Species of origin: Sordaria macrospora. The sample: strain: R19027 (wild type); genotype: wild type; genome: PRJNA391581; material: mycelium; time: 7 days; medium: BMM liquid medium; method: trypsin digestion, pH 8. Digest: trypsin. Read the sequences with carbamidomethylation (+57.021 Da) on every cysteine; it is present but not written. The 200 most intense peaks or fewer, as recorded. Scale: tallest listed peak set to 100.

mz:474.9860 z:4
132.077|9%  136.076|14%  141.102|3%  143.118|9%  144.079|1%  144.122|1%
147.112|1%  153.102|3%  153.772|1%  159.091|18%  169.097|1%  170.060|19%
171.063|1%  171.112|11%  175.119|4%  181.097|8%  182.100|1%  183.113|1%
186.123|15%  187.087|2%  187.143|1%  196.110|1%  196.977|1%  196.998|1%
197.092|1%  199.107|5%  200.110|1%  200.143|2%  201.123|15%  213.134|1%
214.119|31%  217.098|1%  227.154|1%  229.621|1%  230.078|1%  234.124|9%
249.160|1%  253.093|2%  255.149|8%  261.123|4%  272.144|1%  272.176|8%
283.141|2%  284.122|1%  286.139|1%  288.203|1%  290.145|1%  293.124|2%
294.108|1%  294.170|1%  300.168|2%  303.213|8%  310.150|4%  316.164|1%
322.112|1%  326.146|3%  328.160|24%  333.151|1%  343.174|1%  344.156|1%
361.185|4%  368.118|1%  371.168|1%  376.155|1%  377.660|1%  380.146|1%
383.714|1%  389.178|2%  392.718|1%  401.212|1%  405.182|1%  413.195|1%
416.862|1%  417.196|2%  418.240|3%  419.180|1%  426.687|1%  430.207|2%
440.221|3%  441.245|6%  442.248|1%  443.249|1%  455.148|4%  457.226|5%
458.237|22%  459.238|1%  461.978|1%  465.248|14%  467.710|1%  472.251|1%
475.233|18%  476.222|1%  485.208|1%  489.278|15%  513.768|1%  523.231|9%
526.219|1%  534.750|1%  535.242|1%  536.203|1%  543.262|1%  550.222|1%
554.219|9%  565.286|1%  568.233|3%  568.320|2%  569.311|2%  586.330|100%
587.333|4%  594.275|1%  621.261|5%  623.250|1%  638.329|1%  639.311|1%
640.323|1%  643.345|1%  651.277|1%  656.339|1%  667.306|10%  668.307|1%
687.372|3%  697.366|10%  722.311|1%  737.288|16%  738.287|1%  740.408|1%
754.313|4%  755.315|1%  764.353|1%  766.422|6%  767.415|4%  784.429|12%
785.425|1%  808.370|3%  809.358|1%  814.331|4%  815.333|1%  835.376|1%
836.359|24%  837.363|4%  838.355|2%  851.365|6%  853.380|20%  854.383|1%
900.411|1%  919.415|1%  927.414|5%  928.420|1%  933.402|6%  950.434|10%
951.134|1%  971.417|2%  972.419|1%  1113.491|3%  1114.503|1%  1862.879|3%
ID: WLSDHDVPYPTPADRK (99%)
PTMs: none; Chemical formula: C86H125N23O26; Calculated mass: 1895.9166 Da; Precursor error: -0.9 ppm; Explained intensity: 38%; Bond coverage: 11 of 15; Source protein: MSC1 protein (SMACR_07332, A0A8S8ZCX6); Precursor neutral mass: 1895.915 Da; Order taken from the database: W1-L2, S3-D6
Annotation: 136.08 immonium Y; 147.11 y1; 159.09 immonium W; 272.18 a2; 284.12 int. PAD; 300.17 b2; 303.21 y2; 368.12 int. DHD; 377.66 b6++; 383.71 y7-H2O++; 392.72 y7++; 401.21 y3-NH3; 418.24 y3; 440.22 int. PADR; 455.15 int. SDHD; 465.25 y8-H2O++; 472.25 y4-NH3; 489.28 y4; 513.77 y9-H2O++; 568.32 y5-H2O; 586.33 y5; 587.33 y5 M+1; 687.37 y6; 754.31 b6; 755.32 b6 M+1; 766.42 y7-H2O; 784.43 y7; 785.43 y7 M+1; 835.38 b7-H2O; 853.38 b7; 854.38 b7 M+1; 950.43 b8; 1113.49 b9; 1114.50 b9 M+1